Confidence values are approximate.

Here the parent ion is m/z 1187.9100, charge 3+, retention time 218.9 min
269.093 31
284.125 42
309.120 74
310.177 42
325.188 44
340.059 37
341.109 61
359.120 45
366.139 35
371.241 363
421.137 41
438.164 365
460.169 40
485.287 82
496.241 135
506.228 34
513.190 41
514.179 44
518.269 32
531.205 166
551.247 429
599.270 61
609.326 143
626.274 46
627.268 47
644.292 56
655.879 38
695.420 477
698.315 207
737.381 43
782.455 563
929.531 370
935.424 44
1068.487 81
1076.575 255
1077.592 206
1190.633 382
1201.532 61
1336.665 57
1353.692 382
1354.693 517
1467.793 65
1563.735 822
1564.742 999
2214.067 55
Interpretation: TGHC[Carbamidomethyl]VHMRGLPYRATENDIYNFFSPLNPVR
Confidence in the match: fairly high
Runners-up: none
Mass error: -3.2 ppm
Backbone bonds with an ion: 8 of 29
Source protein: Heterogeneous nuclear ribonucleoprotein H (HNRNPH1, P31943)
Protein positions: 287-316
Species: Homo sapiens
Stretches of unproven order: T1-I19, P25-L26, P28-R30
Ions assigned: PLN internal (325.188), END-H2O internal (341.109), END internal (359.120), y3 (371.241), TEND internal (460.169), y4 (485.287), NDIY internal (506.228), y6 (695.420), y7 (782.455), y8 (929.531), y9 (1076.575), y10 (1190.633), y11-NH3 (1336.665), y11 (1353.692), y11 M+1 (1354.693)

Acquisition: The sample analysed here came from Homo sapiens. Recorded for this sample: material: colon mucosa biopsy (sigmoid); clinical group: ulcerative colitis (non-inflamed tissue); method: nanoLC C18, Q Exactive Plus, positive DDA, label-free. Note that fragmentation was by HCD.